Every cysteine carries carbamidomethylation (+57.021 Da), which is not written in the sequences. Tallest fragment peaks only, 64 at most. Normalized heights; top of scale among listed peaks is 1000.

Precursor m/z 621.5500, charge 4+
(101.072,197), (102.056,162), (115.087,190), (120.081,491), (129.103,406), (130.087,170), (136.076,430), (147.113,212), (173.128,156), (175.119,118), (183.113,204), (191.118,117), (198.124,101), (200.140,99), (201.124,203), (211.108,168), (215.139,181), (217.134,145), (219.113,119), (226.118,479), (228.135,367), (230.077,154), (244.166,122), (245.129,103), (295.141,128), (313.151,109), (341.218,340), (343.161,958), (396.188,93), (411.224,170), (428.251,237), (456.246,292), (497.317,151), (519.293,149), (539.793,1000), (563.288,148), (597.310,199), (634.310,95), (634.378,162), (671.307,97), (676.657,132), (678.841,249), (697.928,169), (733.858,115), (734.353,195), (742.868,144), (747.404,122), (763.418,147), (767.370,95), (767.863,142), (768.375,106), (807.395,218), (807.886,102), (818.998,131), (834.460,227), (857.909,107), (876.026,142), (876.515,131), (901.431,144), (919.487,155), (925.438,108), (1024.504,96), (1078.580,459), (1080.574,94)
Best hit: LNDIPQ[Deamidated]STEQYDPFAEHRPPK (prob. 80%) or LNDIPQSTEQYDPFAEHRPPK selected as M+1 (prob. 20%)
Either deamidation, or the instrument picked a heavier isotope.
Observed mass: 2482.171 Da
Marked peaks (first sequence):
(101.072,197) "immonium Q", (102.056,162) "immonium E", (115.087,190) "?", (120.081,491) "immonium F", (129.103,406) "y1-18", (130.087,170) "y1-17", (136.076,430) "immonium Y", (147.113,212) "y1", (173.128,156) "?", (175.119,118) "?", (183.113,204) "?", (191.118,117) "FA-28 internal", (198.124,101) "?", (200.140,99) "a2", (201.124,203) "?", (211.108,168) "b2-17", (215.139,181) "?", (217.134,145) "PF-28 internal", (219.113,119) "FA internal", (226.118,479) "?", (228.135,367) "b2", (230.077,154) "ND internal", (244.166,122) "y2", (245.129,103) "PF internal", (295.141,128) "?", (313.151,109) "?", (341.218,340) "y3", (343.161,958) "b3", (396.188,93) "?", (411.224,170) "?", (428.251,237) "a4", (456.246,292) "b4", (497.317,151) "y4", (519.293,149) "?", (539.793,1000) "y9^2", (563.288,148) "?", (597.310,199) "y10^2", (634.310,95) "?", (634.378,162) "y5", (671.307,97) "?", (676.657,132) "y17^3", (678.841,249) "y11^2", (697.928,169) "?", (733.858,115) "y12-18^2", (734.353,195) "y12-17^2", (742.868,144) "y12^2", (747.404,122) "?", (763.418,147) "y6", (767.370,95) "?", (767.863,142) "?", (768.375,106) "?", (807.395,218) "y13^2", (807.886,102) "?", (818.998,131) "?", (834.460,227) "y7", (857.909,107) "y14^2", (876.026,142) "?", (876.515,131) "?", (901.431,144) "y15^2", (919.487,155) "?", (925.438,108) "?", (1024.504,96) "?", (1078.580,459) "y9", (1080.574,94) "?"

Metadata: This sample is of Homo sapiens origin. Sample details: material: peripheral blood mononuclear cells; treatment: inflammatory stimulation plus dexamethasone; extract: nuclear proteins; method: Q Exactive LC-MS/MS. Fragmentation mode: HCD.